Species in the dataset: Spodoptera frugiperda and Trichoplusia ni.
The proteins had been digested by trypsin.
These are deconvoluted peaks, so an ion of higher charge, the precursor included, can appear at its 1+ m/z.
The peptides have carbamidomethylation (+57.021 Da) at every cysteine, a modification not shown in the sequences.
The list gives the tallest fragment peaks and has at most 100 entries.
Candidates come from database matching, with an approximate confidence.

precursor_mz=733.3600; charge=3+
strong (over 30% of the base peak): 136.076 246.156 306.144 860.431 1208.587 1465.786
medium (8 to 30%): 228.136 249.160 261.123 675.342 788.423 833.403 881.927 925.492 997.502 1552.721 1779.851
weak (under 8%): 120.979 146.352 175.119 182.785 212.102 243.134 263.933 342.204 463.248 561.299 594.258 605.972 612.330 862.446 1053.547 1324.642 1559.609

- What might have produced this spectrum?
  1. AAYLNLTQDPNHPAMSLN[Deamidated]AR (confidence 98%)

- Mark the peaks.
  136.076 imm(Y), 175.119 y1, 212.102 internal PN, 228.136 internal LN, 246.156 y2, 306.144 b3, 561.299 y5, 833.403 y15^2+, 860.431 y8, 997.502 y9, 1208.587 y11, 1552.721 y14, 1779.851 y16

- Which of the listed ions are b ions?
  b3.